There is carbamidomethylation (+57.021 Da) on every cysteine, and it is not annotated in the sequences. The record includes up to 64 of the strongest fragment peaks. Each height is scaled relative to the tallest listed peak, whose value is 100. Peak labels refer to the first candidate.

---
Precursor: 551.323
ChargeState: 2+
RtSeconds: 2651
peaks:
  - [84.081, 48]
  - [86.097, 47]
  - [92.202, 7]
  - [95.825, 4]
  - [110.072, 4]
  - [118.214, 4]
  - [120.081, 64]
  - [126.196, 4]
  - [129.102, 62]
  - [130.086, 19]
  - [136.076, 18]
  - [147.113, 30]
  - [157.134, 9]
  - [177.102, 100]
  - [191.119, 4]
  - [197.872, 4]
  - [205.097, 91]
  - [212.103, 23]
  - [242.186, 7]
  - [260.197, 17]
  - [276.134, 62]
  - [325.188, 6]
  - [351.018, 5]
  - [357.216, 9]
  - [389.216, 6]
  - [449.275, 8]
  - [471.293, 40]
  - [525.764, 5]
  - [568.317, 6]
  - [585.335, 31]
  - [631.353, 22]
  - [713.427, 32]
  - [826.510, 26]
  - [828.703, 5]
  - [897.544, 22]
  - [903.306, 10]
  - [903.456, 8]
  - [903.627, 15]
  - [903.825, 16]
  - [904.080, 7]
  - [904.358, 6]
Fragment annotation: y1 147.113, y2 260.197, y4 471.293, y5 585.335, y6 713.427, y6^2 357.216, y7 826.510, y8 897.544, y8^2 449.275, b2 205.097, b3 276.134, b4 389.216, b6 631.353, y1-H2O 129.102, y1-NH3 130.086, y2-H2O 242.186, y5-NH3 568.317, a2 177.102, NP internal 212.103, PNI internal 325.188, K-NH3 immonium 84.081, L/I immonium 86.097, F immonium 120.081
Peptide candidates:
1) GFALKNPNIK (prob. 99%)
Mods: none | Formula: C51H84N14O13 | Theoretical neutral mass: 1100.6342 Da | Intensity explained: 85% | Backbone bonds with an ion: 7 of 9 | Organism: Homo sapiens

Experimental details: Biological source: Homo sapiens. EGFR immunoprecipitation from cell lysates, digestion, LC-MS/MS on a Q Exactive for phosphorylation, ubiquitination and interactor analysis. Sample details: material: cells; extract: EGFR immunoprecipitate; method: AP-MS, Q Exactive. Digestion protease: trypsin. Fragmentation by HCD.